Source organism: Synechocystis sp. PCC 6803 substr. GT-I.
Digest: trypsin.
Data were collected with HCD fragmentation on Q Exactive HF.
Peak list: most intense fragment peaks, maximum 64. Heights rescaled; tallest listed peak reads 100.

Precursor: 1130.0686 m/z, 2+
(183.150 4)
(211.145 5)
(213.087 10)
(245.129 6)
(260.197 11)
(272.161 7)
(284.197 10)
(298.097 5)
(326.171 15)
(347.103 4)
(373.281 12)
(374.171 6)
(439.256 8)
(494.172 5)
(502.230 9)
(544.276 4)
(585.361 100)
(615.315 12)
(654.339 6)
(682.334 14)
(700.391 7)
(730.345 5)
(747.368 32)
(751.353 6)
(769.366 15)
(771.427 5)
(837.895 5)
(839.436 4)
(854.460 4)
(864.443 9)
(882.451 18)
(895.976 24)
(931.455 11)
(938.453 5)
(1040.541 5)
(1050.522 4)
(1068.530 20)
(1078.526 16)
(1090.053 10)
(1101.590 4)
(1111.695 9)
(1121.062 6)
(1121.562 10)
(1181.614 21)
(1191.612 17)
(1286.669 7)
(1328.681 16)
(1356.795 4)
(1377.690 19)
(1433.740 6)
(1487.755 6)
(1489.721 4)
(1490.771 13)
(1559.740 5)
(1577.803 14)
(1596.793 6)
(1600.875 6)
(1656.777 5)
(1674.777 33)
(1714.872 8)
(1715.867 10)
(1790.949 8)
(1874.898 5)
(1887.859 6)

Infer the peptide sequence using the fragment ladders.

The precursor at m/z 1130.0686 with charge 2+ has a neutral mass of 2258.123 Da.

y series read C-terminus first; origin at water plus a proton (19.018):
y2 260.197: +241.179 = possibly K + L/I
y3 373.281: +113.084 = L/I
y5 585.361: +212.080 = possibly D + P
y6 700.391: +115.030 = D
y7 771.427: +71.036 = A
y8 931.455: +160.028 = C(+57.02)
y9 1078.526: +147.071 = F
y10 1191.612: +113.086 = L/I
y11 1377.690: +186.078 = W
y12 1490.771: +113.081 = L/I
y13 1577.803: +87.032 = S
y14 1714.872: +137.069 = H
y15 1874.898: +160.026 = C(+57.02)
Whole peptide (MH+) minus the last y ion: 384.23 = a gap that this step does not resolve

The b ladder begins at 1.007 (a proton) and is read from the N-terminus:
b ion 272.161: +271.154 = a gap that this step does not resolve
b ion 682.334: +410.173 = a gap that this step does not resolve
b ion 769.366: +87.032 = S
b ion 882.451: +113.085 = L/I
b ion 1068.530: +186.079 = W
b ion 1181.614: +113.084 = L/I
b ion 1328.681: +147.067 = F
b ion 1559.740: +231.059 = possibly A + C(+57.02)
b ion 1674.777: +115.037 = D

b 272.161 plus y 1874.898 differs from the neutral mass plus two protons by 113.08 = L/I

So far the sequence reads (271.154 Da)LC(+57.02)HSLWLFC(+57.02)AD(212.080 Da)L(241.179 Da), with masses in place of the unread parts. Each L may be isoleucine.

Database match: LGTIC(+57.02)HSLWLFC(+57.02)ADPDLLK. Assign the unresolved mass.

LGT accounts for the 271.154 gap (calc. 271.153).
PD accounts for the 212.080 gap (calc. 212.080).
LK accounts for the 241.179 gap (calc. 241.179).
Whole peptide: calculated 2258.123 Da, measured 2258.123.

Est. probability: 0.99
Fragment ions:
mz,ion
585.361,y5
1674.777,b14
1181.614,b10
1068.530,b9
1377.690,y11
882.451,b8
1191.612,y10
1078.526,y9
1328.681,b11
769.366,b7
326.171,int(PDL)
682.334,b6
1577.803,y13
1490.771,y12
373.281,y3
931.455,y8
260.197,y2
213.087,int(DP)
1715.867,y14 M+1
1121.562,p-NH3++
864.443,b8-H2O
1714.872,y14
439.256,int(PDLL)
272.161,b3
700.391,y6
751.353,b7-H2O
1121.062,p-H2O++
654.339,a6
771.427,y7
1656.777,b14-H2O
494.172,int(FC(+57.02)AD)
298.097,int(C(+57.02)H)
1040.541,a9
1559.740,b13
1874.898,y15
837.895,b14++
347.103,int(C(+57.02)AD)
854.460,a8
1050.522,b9-H2O